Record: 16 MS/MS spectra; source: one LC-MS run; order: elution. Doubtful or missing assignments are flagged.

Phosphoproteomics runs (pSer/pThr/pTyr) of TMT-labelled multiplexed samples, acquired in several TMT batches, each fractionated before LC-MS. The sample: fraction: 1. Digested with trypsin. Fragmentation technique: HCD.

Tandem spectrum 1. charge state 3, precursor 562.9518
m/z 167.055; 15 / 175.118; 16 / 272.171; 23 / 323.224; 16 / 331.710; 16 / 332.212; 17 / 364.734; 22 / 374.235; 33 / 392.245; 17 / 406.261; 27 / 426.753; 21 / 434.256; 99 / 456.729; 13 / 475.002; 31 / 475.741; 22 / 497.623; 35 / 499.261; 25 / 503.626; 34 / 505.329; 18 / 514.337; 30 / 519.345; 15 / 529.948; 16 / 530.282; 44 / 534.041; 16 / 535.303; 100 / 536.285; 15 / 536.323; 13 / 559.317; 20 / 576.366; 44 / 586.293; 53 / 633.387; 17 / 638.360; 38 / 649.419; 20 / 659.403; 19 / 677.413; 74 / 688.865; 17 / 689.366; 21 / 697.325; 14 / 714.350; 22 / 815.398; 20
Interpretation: (tmtpro)-TLGTPTQSGST(ph)PR (0.55); or (tmtpro)-TLGTPTQSGS(ph)TPR (0.35); or (tmtpro)-TLGTPTQS(ph)GSTPR (0.05)
Peaks accounted for under the best match: 175.12 -> y1; 272.17 -> y2; 406.26 -> b1; 456.73 -> y9-98(2+); 499.26 -> y5-98; 519.35 -> b2; 576.37 -> b3; 586.29 -> y6-98; 649.42 -> a4; 659.40 -> b4-18; 677.41 -> b4; 714.35 -> y7-98; 815.40 -> y8-98

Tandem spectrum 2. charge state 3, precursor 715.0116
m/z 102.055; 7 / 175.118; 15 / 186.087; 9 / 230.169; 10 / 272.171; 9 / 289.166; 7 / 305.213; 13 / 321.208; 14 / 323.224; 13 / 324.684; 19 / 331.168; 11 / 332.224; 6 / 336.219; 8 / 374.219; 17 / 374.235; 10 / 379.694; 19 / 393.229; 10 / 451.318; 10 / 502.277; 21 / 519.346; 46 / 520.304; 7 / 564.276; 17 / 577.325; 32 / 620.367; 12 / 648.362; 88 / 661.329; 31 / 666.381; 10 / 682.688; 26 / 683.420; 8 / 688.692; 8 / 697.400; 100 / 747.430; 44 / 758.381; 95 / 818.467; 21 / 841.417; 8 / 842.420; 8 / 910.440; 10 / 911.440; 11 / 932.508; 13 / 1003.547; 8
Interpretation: (tmtpro)-SQGAVANANST(ph)PPPYER (0.90); or (tmtpro)-SQGAVANANS(ph)TPPPYER (0.10)
Molecular formula: C82[13C]7H141N24[15N]2O33P; Precursor mass error: +2.9 ppm; Residues the ladder does not order: S1-Q2, N9-T11, P14-E16
Peaks accounted for under the best match: 102.06 -> immonium E; 175.12 -> y1; 186.09 -> QG internal; 305.21 -> cleaved tag; 331.17 -> y5(2+); 379.69 -> y6(2+); 520.30 -> b2; 564.28 -> y4; 577.33 -> b3; 620.37 -> a4; 648.36 -> b4; 661.33 -> y5; 747.43 -> b5; 758.38 -> y6; 818.47 -> b6; 841.42 -> y7-98; 842.42 -> y7-98 isotope; 932.51 -> b7; 1003.55 -> b8

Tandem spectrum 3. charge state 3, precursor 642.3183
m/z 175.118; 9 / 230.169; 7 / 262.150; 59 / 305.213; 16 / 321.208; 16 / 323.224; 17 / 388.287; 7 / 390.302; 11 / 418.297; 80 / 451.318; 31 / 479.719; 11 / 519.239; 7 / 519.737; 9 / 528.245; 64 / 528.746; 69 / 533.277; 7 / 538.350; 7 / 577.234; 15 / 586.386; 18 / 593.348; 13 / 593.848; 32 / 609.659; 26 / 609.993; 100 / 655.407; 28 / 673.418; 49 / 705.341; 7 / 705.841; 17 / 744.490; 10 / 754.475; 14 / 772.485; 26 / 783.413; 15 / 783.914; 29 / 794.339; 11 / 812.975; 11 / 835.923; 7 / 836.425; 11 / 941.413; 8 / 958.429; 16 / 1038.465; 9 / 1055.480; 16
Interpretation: (tmtpro)-LPASVPPSGS(ph)DRDSR (0.50); or (tmtpro)-LPASVPPS(ph)GSDRDSR (0.45)
Peaks accounted for under the best match: 175.12 -> y1; 262.15 -> y2; 305.21 -> cleaved tag; 390.30 -> a1; 418.30 -> b1; 479.72 -> y9-98(2+); 528.25 -> y10-98(2+); 528.75 -> y10-98(2+) isotope; 533.28 -> y4; 577.23 -> y10(2+); 586.39 -> b3; 609.66 -> precursor-98(3+); 655.41 -> b4-18; 673.42 -> b4; 705.34 -> y14-98(2+); 744.49 -> a5; 754.48 -> b5-18; 772.49 -> b5; 783.41 -> b13-98(2+); 783.91 -> b13-98(2+) isotope; 958.43 -> y9-98; 1055.48 -> y10-98

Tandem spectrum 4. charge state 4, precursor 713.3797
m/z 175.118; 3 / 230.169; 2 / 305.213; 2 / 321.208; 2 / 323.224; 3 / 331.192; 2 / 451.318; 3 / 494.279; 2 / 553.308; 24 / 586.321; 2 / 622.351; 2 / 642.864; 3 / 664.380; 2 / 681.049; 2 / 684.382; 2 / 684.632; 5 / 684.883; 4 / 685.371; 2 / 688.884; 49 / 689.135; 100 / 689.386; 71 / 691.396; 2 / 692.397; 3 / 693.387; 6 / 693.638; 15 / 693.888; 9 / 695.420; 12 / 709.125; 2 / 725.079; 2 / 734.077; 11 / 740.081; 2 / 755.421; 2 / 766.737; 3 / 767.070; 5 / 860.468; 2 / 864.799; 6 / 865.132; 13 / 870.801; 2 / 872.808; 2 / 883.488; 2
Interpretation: (tmtpro)-DRPVSQPSLVGS(ph)K(tmtpro)EEPPPSR (0.80)
Peaks accounted for: 175.12 -> y1; 305.21 -> cleaved tag; 494.28 -> b6(2+); 553.31 -> y5; 586.32 -> b8(2+); 622.35 -> y8(2+); 642.86 -> b9(2+); 685.37 -> y10-98(2+); 688.88 -> precursor-98(4+); 689.14 -> precursor-98(4+) isotope; 689.39 -> precursor-98(4+) 2nd isotope; 691.40 -> K(tmtpro)EE internal; 692.40 -> b10(2+); 709.13 -> precursor-17(4+); 755.42 -> b12-98(2+); 766.74 -> b15(3+); 767.07 -> b15(3+) isotope; 883.49 -> y14-98(2+)

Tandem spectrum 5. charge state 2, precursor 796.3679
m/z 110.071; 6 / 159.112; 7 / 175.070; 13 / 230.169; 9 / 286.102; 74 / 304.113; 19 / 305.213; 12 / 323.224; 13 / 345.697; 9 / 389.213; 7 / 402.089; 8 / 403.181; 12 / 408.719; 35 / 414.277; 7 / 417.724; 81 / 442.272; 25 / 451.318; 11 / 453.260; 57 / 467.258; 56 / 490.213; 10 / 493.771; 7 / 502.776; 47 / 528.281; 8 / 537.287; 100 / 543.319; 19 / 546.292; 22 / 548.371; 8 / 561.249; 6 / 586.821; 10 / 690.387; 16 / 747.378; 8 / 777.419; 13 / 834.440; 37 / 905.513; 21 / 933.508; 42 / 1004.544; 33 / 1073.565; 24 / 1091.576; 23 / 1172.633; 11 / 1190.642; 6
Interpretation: (tmtpro)-HTFSGVASVESS(ph) (0.65); or (tmtpro)-HTFSGVASVES(ph)S (0.30)
Peaks accounted for under the best match: 110.07 -> immonium H; 175.07 -> y2-98; 304.11 -> y3-98; 305.21 -> cleaved tag; 402.09 -> y3; 403.18 -> y4-98; 414.28 -> a1; 442.27 -> b1; 467.26 -> b6(2+); 490.21 -> y5-98; 493.77 -> b7-18(2+); 502.78 -> b7(2+); 537.29 -> b8-18(2+); 543.32 -> b2; 546.29 -> b8(2+); 561.25 -> y6-98; 586.82 -> b9-18(2+); 690.39 -> b3; 747.38 -> precursor-98(2+); 777.42 -> b4; 834.44 -> b5; 905.51 -> a6; 933.51 -> b6; 1004.54 -> b7; 1073.57 -> b8-18; 1091.58 -> b8; 1172.63 -> b9-18; 1190.64 -> b9

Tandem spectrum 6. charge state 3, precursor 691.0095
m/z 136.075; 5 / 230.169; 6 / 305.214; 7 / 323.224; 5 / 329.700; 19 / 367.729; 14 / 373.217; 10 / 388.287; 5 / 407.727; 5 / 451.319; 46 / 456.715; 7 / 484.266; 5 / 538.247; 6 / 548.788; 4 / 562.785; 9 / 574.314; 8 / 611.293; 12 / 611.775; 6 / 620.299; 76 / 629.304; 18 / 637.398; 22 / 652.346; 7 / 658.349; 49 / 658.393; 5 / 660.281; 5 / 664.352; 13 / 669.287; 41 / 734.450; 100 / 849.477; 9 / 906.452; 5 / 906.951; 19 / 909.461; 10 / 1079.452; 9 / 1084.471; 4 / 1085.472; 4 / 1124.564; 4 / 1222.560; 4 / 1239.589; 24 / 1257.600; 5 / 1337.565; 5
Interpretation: (tmtpro)-RQS(ph)SSYEDPWK(tmtpro) (0.95)
Molecular formula: C76[13C]14H138N19[15N]4O30P; Precursor mass error: -0.1 ppm; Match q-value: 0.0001; Residues the ladder does not order: R1-E7
Peaks accounted for: 136.08 -> immonium Y; 305.21 -> cleaved tag; 329.70 -> b3-98(2+); 367.73 -> y3(2+); 373.22 -> b4-98(2+); 451.32 -> y1; 456.72 -> b5-18(2+); 538.25 -> b6-18(2+); 562.79 -> b7-98(2+); 611.78 -> b7(2+); 620.30 -> b8-98(2+); 637.40 -> y2; 658.35 -> precursor-98(3+); 658.39 -> b3-98; 660.28 -> b8-18(2+); 669.29 -> b8(2+); 734.45 -> y3; 849.48 -> y4; 1124.56 -> b7-98; 1239.59 -> b8-98; 1337.57 -> b8

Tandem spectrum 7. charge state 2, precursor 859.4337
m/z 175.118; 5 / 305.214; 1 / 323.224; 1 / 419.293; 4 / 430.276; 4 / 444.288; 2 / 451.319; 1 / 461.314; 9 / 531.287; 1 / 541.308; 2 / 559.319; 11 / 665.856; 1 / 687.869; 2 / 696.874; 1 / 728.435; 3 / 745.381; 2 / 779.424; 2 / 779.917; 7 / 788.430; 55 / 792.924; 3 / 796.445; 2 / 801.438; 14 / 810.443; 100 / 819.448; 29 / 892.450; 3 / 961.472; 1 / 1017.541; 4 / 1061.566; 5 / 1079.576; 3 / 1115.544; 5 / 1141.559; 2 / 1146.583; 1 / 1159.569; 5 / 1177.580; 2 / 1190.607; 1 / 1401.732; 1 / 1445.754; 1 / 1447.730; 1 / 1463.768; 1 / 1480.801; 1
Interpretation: (tmtpro)-RPTS(ph)FADELAAR (0.90); or (tmtpro)-RPT(ph)SFADELAAR (0.10)
Molecular formula: C65[13C]7H118N19[15N]2O25P; Precursor mass error: +0.4 ppm; Residues the ladder does not order: P2-S4, A6-D7, L9-A11
Peaks accounted for under the best match: 175.12 -> y1; 305.21 -> cleaved tag; 430.28 -> y4; 461.31 -> b1; 531.29 -> b7-98(2+); 541.31 -> y5-18; 559.32 -> y5; 687.87 -> b10-98(2+); 728.44 -> b4-98; 745.38 -> y7; 810.44 -> precursor-98(2+); 892.45 -> y8; 961.47 -> y9-98; 1061.57 -> b7-98; 1190.61 -> b8-98; 1445.75 -> b11-98

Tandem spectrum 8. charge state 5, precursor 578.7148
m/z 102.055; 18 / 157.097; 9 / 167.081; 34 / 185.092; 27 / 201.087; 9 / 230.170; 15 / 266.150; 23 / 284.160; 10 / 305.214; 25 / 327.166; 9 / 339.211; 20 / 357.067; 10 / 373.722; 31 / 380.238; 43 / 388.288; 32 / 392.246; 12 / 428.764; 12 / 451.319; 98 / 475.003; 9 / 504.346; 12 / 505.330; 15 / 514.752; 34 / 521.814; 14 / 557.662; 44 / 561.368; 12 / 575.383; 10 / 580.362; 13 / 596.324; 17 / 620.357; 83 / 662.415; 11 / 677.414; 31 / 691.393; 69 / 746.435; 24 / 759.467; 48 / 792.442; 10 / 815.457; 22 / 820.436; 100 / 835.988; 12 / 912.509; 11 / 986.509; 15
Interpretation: (tmtpro)-SLDAEPSVPSAAK(tmtpro)PSS(ph)PEK(tmtpro) (0.98)
Molecular formula: C105[13C]21H209N24[15N]6O43P; Precursor mass error: +0.8 ppm; Residues the ladder does not order: P6-V8, P9-K13, P14-S16
Peaks accounted for: 102.06 -> immonium E; 157.10 -> PS-28 internal; 167.08 -> PS-18 internal; 185.09 -> PS internal; 201.09 -> AE internal; 266.15 -> PSV-18 internal; 284.16 -> PSV internal; 305.21 -> cleaved tag; 327.17 -> PSAA internal; 339.21 -> y3(2+); 373.72 -> y4-98(2+); 392.25 -> b1; 451.32 -> y1; 504.35 -> AK(tmtpro) internal; 505.33 -> b2; 514.75 -> y6(2+); 575.38 -> AAK(tmtpro) internal; 580.36 -> y2; 596.32 -> y11(3+); 620.36 -> b3; 662.42 -> SAAK(tmtpro) internal; 677.41 -> y3; 691.39 -> b4; 746.44 -> y4-98; 759.47 -> PSAAK(tmtpro) internal; 792.44 -> a5; 820.44 -> b5; 986.51 -> b7-18

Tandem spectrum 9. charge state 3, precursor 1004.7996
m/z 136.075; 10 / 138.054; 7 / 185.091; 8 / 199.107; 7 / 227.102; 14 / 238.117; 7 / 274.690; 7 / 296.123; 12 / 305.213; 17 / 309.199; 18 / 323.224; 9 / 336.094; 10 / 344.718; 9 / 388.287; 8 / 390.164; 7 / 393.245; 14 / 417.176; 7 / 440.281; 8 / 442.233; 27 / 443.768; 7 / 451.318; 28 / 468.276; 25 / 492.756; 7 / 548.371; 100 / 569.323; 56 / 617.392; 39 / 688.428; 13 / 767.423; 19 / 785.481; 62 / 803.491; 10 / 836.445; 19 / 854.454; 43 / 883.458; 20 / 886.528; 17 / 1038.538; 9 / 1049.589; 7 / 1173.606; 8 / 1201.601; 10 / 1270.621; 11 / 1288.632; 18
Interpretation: (tmtpro)-YTPTSPSYSPSS(ph)PEYTPAS(ph)PK(tmtpro) (0.75); or (tmtpro)-YTPTSPSYSPS(ph)SPEYTPAS(ph)PK(tmtpro) (0.20)
Peaks accounted for under the best match: 136.08 -> immonium Y; 185.09 -> SP internal; 199.11 -> TP internal; 227.10 -> PE internal; 274.69 -> y2(2+); 305.21 -> cleaved tag; 309.20 -> y3-98(2+); 336.09 -> PAS(ph) internal; 344.72 -> y4-98(2+); 390.16 -> PEY internal; 393.25 -> y5-98(2+); 440.28 -> a1; 442.23 -> y5(2+); 443.77 -> y6-98(2+); 451.32 -> y1; 468.28 -> b1; 492.76 -> y6(2+); 548.37 -> y2; 569.32 -> b2; 617.39 -> y3-98; 688.43 -> y4-98; 767.42 -> b4; 785.48 -> y5-98; 836.45 -> b5-18; 854.45 -> b5; 883.46 -> y5; 886.53 -> y6-98; 1038.54 -> b7; 1049.59 -> y7-98; 1173.61 -> a8; 1201.60 -> b8; 1270.62 -> b9-18; 1288.63 -> b9

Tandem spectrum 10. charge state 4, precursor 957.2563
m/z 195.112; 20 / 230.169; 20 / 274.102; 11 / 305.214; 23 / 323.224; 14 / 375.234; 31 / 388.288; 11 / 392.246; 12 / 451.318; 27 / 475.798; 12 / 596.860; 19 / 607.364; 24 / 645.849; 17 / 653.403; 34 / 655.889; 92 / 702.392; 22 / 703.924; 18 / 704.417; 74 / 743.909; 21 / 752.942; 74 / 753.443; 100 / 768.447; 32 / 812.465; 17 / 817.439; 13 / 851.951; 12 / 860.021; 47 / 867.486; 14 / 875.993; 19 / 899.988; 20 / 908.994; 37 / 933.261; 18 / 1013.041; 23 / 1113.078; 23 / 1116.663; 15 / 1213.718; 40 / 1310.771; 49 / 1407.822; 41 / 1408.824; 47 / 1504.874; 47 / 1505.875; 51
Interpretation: (tmtpro)-SK(tmtpro)GS(ph)LEITESQSADAEPPPPPK(tmtpro)PDLSR (0.80); or (tmtpro)-S(ph)K(tmtpro)GSLEITESQSADAEPPPPPK(tmtpro)PDLSR (0.20)
Peaks accounted for under the best match: 195.11 -> PP internal; 274.10 -> SAD internal; 305.21 -> cleaved tag; 375.23 -> y3; 392.25 -> b1; 475.80 -> b4-98(2+); 596.86 -> b6-98(2+); 607.36 -> y8(2+); 645.85 -> b6(2+); 653.40 -> b7-98(2+); 655.89 -> y9(2+); 702.39 -> b7(2+); 703.92 -> b8-98(2+); 704.42 -> y10(2+); 743.91 -> b8-18(2+); 752.94 -> y11(2+); 753.44 -> y11(2+) isotope; 768.45 -> b9-98(2+); 817.44 -> b9(2+); 851.95 -> b10-18(2+); 875.99 -> b11-98(2+); 1116.66 -> y7; 1213.72 -> y8; 1310.77 -> y9; 1407.82 -> y10; 1408.82 -> y10 isotope; 1504.87 -> y11; 1505.88 -> y11 isotope

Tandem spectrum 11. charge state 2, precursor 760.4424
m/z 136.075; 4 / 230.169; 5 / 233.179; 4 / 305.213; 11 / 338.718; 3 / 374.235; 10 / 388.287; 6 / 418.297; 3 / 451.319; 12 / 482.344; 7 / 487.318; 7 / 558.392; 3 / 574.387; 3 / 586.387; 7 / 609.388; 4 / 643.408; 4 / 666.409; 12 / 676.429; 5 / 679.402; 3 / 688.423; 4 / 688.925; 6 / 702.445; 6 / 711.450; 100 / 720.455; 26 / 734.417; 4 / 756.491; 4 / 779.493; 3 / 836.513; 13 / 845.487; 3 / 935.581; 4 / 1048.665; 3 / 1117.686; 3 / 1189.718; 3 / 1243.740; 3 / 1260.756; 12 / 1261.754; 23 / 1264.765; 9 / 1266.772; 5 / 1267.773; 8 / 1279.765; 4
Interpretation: (tmtpro)-S(ph)LVGLGGTK(tmtpro) (0.99)
Molecular formula: C52[13C]14H117N12[15N]4O21P; Precursor mass error: +2.3 ppm; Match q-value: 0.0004; Residues the ladder does not order: G7-T8
Peaks accounted for: 305.21 -> cleaved tag; 451.32 -> y1; 487.32 -> b2-98; 586.39 -> b3-98; 609.39 -> y3; 643.41 -> b4-98; 666.41 -> y4; 711.45 -> precursor-98(2+); 756.49 -> b5-98; 779.49 -> y5; 836.51 -> y6; 935.58 -> y7; 1048.67 -> y8

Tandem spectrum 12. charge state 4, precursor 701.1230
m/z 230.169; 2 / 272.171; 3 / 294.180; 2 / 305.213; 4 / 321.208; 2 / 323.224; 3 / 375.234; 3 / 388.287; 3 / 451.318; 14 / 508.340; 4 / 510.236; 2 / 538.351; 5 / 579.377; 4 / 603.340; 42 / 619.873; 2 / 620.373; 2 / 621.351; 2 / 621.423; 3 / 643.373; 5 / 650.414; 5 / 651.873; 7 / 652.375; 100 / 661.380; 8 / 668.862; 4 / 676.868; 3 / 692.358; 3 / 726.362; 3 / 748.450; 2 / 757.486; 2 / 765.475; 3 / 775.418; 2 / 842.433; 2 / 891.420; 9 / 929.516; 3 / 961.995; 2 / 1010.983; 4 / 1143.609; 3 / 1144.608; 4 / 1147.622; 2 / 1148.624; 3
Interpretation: (tmtpro)-VDNARVS(ph)PEVGSADVASIAQK(tmtpro) (0.70); or (tmtpro)-VDNARVSPEVGS(ph)ADVASIAQK(tmtpro) (0.05)
Peaks accounted for under the best match: 305.21 -> cleaved tag; 451.32 -> y1; 579.38 -> y2; 650.41 -> y3; 726.36 -> b10(2+); 842.43 -> b14-98(2+); 891.42 -> b14(2+); 1010.98 -> b17-18(2+)

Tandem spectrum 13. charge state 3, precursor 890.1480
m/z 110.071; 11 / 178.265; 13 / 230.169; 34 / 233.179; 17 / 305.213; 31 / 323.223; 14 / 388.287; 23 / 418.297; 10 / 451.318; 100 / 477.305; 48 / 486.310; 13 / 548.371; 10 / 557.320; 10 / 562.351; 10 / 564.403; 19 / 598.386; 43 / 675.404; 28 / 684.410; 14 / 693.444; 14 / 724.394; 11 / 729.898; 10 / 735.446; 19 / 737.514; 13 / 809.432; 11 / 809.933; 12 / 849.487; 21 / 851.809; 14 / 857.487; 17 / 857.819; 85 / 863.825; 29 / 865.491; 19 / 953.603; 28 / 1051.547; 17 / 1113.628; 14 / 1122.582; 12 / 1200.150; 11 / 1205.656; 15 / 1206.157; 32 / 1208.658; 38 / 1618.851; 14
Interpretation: (tmtpro)-K(tmtpro)FS(ph)PALDVASDNHFK(tmtpro) (0.99)
Molecular formula: C100[13C]21H190N23[15N]6O35P; Precursor mass error: -0.8 ppm; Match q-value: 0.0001; Residues the ladder does not order: F2-D7, S10-D11
Peaks accounted for: 110.07 -> immonium H; 305.21 -> cleaved tag; 451.32 -> y1; 477.31 -> b3-98(2+); 598.39 -> y2; 675.40 -> b7-98(2+); 724.39 -> b7(2+); 735.45 -> y3; 737.51 -> b1; 849.49 -> y4; 857.49 -> precursor-98(3+); 953.60 -> b3-98; 1051.55 -> y6; 1122.58 -> y7

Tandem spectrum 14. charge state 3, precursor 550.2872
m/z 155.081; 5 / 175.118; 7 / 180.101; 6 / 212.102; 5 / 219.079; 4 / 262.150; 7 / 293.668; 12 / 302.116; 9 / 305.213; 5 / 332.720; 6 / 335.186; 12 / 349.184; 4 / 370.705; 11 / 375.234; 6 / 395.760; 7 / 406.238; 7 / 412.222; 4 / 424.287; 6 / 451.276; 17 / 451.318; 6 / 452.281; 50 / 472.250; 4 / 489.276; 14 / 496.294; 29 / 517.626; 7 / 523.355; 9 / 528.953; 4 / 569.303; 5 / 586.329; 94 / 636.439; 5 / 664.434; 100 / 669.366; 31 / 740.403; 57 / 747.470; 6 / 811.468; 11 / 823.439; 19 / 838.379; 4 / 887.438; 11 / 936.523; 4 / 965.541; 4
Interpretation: (tmtpro)-FVLM(ox)AT(ph)PNLSR (0.99)
Molecular formula: C64[13C]7H119N16[15N]2O22PS; Precursor mass error: +1.1 ppm; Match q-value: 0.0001; Residues the ladder does not order: V2-L3, A5-T6
Peaks accounted for: 175.12 -> y1; 212.10 -> PN internal; 219.08 -> M(ox)A internal; 262.15 -> y2; 293.67 -> y5(2+); 305.21 -> cleaved tag; 335.19 -> y6-98(2+); 370.71 -> y7-98(2+); 375.23 -> y3; 424.29 -> a1; 452.28 -> b1; 472.25 -> y4-17; 489.28 -> y4; 517.63 -> precursor-98(3+); 523.36 -> a2; 528.95 -> precursor-64(3+); 569.30 -> y5-17; 586.33 -> y5; 636.44 -> a3; 664.43 -> b3; 669.37 -> y6-98; 740.40 -> y7-98; 747.47 -> b4-64; 811.47 -> b4; 838.38 -> y7; 887.44 -> y8-98; 965.54 -> b6-98

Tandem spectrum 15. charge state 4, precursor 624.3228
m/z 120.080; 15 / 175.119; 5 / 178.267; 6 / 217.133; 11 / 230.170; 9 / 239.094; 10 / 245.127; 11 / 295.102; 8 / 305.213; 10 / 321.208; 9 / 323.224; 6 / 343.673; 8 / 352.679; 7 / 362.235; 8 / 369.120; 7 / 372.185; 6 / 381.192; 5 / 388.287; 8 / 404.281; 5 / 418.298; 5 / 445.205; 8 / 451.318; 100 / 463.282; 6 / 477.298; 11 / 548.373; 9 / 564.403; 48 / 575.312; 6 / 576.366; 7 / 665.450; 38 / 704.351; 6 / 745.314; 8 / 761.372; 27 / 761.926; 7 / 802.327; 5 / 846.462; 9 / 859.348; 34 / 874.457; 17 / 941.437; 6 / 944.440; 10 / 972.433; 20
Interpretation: (tmtpro)-GSS(ph)GEGLPFAEEGNLTIK(tmtpro) (0.50); or (tmtpro)-GS(ph)SGEGLPFAEEGNLTIK(tmtpro) (0.40)
Peaks accounted for under the best match: 120.08 -> immonium F; 217.13 -> PF-28 internal; 245.13 -> PF internal; 305.21 -> cleaved tag; 362.24 -> b1; 445.21 -> PFAE internal; 451.32 -> y1; 564.40 -> y2; 575.31 -> b4-98; 665.45 -> y3; 704.35 -> b5-98; 761.37 -> b6-98; 761.93 -> y11(2+); 802.33 -> b5; 859.35 -> b6; 874.46 -> b7-98; 944.44 -> a7; 972.43 -> b7

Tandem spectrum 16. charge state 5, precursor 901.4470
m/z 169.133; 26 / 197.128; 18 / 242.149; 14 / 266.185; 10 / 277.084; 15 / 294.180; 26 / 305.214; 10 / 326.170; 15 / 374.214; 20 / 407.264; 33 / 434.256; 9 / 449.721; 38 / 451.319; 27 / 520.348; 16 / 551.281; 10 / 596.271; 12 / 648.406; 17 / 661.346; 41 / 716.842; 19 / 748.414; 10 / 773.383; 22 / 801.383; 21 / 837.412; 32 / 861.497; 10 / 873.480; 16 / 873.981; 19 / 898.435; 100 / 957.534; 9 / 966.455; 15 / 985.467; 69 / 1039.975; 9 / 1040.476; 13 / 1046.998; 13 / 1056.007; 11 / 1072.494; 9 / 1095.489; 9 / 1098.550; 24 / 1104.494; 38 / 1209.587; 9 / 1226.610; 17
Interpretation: (tmtpro)-EASS(ph)PPTHIQLQEEM(ox)EPVEGPAPPVLIQLSPPNTDAGAR (0.50); or (tmtpro)-EAS(ph)SPPTHIQLQEEM(ox)EPVEGPAPPVLIQLSPPNTDAGAR (0.35)
Peaks accounted for under the best match: 169.13 -> PV-28 internal; 197.13 -> PV internal; 242.15 -> IQ internal; 277.08 -> EM(ox) internal; 294.18 -> PPV internal; 305.21 -> cleaved tag; 326.17 -> EPV internal; 374.21 -> y4; 407.26 -> PPVL internal; 434.26 -> b1; 449.72 -> y9(2+); 520.35 -> PPVLI internal; 551.28 -> PVEGPA internal; 596.27 -> b8(2+); 648.41 -> PPVLIQ internal; 661.35 -> b4-98; 716.84 -> b10(2+); 773.38 -> b11(2+); 801.38 -> y8; 837.41 -> b12(2+); 873.48 -> y17(2+); 873.98 -> y17(2+) isotope; 898.44 -> y9; 966.46 -> b14(2+); 985.47 -> y10; 1039.98 -> b15(2+); 1040.48 -> b15(2+) isotope; 1095.49 -> b16-18(2+); 1098.55 -> y11; 1104.49 -> b16(2+); 1209.59 -> y12-17; 1226.61 -> y12